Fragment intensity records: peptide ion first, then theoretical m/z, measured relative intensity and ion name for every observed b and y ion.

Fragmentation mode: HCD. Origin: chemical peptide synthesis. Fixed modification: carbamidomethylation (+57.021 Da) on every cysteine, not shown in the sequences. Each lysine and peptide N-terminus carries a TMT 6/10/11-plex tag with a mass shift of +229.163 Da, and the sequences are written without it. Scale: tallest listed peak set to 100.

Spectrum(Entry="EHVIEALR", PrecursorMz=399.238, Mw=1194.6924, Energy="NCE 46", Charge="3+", peaks=[(175.119, 39, "y1"), (248.639, 6, "b2++"), (288.203, 4, "y2"), (359.213, 100, "b1"), (488.283, 12, "y4"), (496.272, 42, "b2"), (595.340, 3, "b3"), (601.367, 7, "y5")])

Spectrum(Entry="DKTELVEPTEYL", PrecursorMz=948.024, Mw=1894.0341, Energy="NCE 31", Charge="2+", peaks=[(132.102, 4, "y1"), (295.165, 14, "y2"), (345.197, 8, "b1"), (424.208, 2, "y3"), (525.255, 1, "y4"), (572.853, 35, "b6++"), (622.308, 25, "y5"), (637.374, 100, "b7++"), (685.900, 16, "b8++"), (702.455, 2, "b2"), (736.424, 19, "b9++"), (751.351, 2, "y6"), (800.945, 48, "b10++"), (803.503, 2, "b3"), (882.477, 11, "b11++"), (932.545, 10, "b4"), (1045.629, 13, "b5"), (1144.698, 19, "b6"), (1273.740, 34, "b7"), (1600.883, 2, "b10")])

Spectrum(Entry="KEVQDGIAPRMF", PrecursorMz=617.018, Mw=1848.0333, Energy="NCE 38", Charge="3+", peaks=[(166.086, 14, "y1"), (294.218, 12, "b1++"), (297.127, 8, "y2"), (358.739, 88, "b2++"), (408.273, 23, "b3++"), (472.302, 24, "b4++"), (529.816, 100, "b5++"), (550.281, 23, "y4"), (558.327, 77, "b6++"), (587.428, 7, "b1"), (614.869, 53, "b7++"), (621.318, 16, "y5"), (650.387, 42, "b8++"), (698.914, 4, "b9++"), (716.471, 5, "b2"), (734.402, 8, "y6"), (791.423, 89, "y7"), (906.450, 15, "y8"), (1034.509, 13, "y9"), (1058.625, 3, "b5"), (1115.646, 6, "b6"), (1133.577, 9, "y10"), (1228.730, 2, "b7"), (1262.620, 6, "y11")])

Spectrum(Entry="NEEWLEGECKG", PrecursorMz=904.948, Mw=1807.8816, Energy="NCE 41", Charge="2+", peaks=[(344.213, 46, "b1"), (433.297, 18, "y2"), (473.256, 56, "b2"), (593.328, 28, "y3"), (602.298, 100, "b3"), (604.303, 3, "y8++"), (722.370, 9, "y4"), (779.392, 32, "y5"), (788.378, 40, "b4"), (901.462, 15, "b5"), (908.435, 17, "y6"), (1021.519, 12, "y7"), (1030.504, 12, "b6"), (1087.526, 4, "b7"), (1207.598, 5, "y8"), (1216.568, 4, "b8")])

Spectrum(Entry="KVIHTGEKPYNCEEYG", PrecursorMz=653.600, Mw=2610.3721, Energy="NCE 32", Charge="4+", peaks=[(239.103, 37, "y2"), (294.218, 2, "b1++"), (312.885, 1, "b4+++"), (343.752, 7, "b2++"), (365.574, 1, "b6+++"), (368.145, 1, "y3"), (400.294, 18, "b3++"), (408.589, 2, "b7+++"), (468.823, 28, "b4++"), (519.347, 8, "b5++"), (527.675, 100, "b8+++"), (547.858, 3, "b6++"), (560.025, 5, "b9+++"), (587.428, 2, "b1"), (612.379, 12, "b7++"), (614.380, 27, "b10+++"), (652.394, 55, "b11+++"), (686.497, 2, "b2"), (705.738, 22, "b12+++"), (748.752, 64, "b13+++"), (791.008, 17, "b8++"), (791.766, 86, "b14+++"), (799.581, 5, "b3"), (936.639, 2, "b4"), (978.088, 1, "b11++")])

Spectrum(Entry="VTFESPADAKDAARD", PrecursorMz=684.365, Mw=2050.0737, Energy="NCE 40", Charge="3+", peaks=[(290.146, 4, "y2"), (329.239, 48, "b1"), (361.183, 7, "y3"), (430.286, 32, "b2"), (432.220, 100, "y4"), (452.756, 3, "y6++"), (488.275, 87, "y7++"), (545.788, 6, "y8++"), (547.247, 9, "y5"), (577.355, 22, "b3"), (629.833, 16, "y10++"), (673.349, 22, "y11++"), (706.397, 46, "b4"), (737.870, 5, "y12++"), (752.924, 2, "b10++"), (793.429, 33, "b5"), (810.438, 28, "b11++"), (811.405, 11, "y13++"), (845.956, 5, "b12++"), (861.928, 20, "y14++"), (881.475, 5, "b13++"), (890.482, 12, "b6"), (904.505, 2, "y6"), (961.519, 4, "b7"), (975.542, 12, "y7"), (1076.546, 21, "b8"), (1090.569, 3, "y8"), (1147.583, 2, "b9"), (1161.606, 2, "y9"), (1258.659, 12, "y10"), (1345.691, 6, "y11"), (1474.734, 2, "y12"), (1621.802, 2, "y13")])